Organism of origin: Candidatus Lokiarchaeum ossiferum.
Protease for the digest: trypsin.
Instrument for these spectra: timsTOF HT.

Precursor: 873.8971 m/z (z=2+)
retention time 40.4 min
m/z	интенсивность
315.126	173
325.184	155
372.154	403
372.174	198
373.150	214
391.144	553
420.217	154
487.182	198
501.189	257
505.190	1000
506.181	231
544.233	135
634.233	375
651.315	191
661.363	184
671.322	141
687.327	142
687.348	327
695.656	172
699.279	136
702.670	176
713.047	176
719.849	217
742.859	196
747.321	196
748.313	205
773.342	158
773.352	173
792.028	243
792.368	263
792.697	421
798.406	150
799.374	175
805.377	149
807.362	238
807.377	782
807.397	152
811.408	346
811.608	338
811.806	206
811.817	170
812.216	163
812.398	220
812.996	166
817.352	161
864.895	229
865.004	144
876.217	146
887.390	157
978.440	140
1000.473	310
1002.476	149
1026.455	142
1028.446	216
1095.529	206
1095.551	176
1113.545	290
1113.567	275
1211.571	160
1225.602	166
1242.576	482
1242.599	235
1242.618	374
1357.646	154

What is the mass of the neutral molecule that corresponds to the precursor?
The value is 1745.780 Da, the product of (m/z − 1.00728) and 2.

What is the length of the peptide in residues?
15 amino acid residues.

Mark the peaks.
y3 at 391.144 | y5 at 505.190 | y6 at 634.233 | y7 at 747.321 | b3 at 372.174 | b6 at 773.342 | b7 at 887.390 | b8 at 1000.473 | b9 at 1113.567 | b10 at 1242.599 | b13²⁺ at 742.859 | b14²⁺ at 807.377 | y5-H2O at 487.182 | b9-H2O at 1095.551 | parent-H2O²⁺ at 864.895 | int. EGGQ at 372.154

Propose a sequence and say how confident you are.
EIETYHNLLEGGQED
Est. probability: 0.99

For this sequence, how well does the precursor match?
theoretical_mz=873.8945; error=+3.0 ppm.

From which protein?
Keratin, type I cytoskeletal 9 (KRT9, P35527, Homo sapiens), residues 450 to 464.